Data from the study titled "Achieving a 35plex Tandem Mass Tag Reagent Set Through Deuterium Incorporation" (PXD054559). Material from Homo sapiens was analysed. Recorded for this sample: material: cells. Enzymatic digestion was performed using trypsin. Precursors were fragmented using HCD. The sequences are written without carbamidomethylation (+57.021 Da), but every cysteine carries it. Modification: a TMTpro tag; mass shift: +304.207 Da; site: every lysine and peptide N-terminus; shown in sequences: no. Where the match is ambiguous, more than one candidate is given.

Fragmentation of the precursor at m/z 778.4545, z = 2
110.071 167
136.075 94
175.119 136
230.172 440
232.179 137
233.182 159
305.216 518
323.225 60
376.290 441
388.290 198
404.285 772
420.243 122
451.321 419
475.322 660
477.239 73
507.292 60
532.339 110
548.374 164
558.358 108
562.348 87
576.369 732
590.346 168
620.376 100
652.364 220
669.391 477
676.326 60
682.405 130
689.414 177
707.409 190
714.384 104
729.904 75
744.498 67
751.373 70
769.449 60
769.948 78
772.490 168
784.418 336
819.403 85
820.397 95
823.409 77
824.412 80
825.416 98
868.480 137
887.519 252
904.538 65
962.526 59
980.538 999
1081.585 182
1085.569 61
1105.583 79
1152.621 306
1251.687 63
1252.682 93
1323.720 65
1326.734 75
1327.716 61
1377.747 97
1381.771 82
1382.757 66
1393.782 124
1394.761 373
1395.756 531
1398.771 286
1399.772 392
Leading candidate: VATPVDW(+31.99)K
ID confidence: 90%
Mods: dioxidation on W7
Precursor error: +2.7 ppm
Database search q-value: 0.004
Protein match: Peroxiredoxin-6 (PRDX6, P30041)
Taxon: Homo sapiens
Precursor neutral mass: 1554.894 Da
Stretches of unproven order: P4-V5
Peak annotations: 305.216 is whole tag; 376.290 is a1+; 404.285 is b1+; 451.321 is y1+; 475.322 is b2+; 548.374 is a3+; 558.358 is b3-H2O+; 576.369 is b3+; 652.364 is y2-NH3+; 669.391 is y2+; 744.498 is a5+; 769.449 is prec-H2O++; 769.948 is prec-NH3++; 772.490 is b5+; 784.418 is y3+; 887.519 is b6+; 962.526 is y5-H2O+; 980.538 is y5+; 1081.585 is y6+; 1105.583 is b7+; 1152.621 is y7+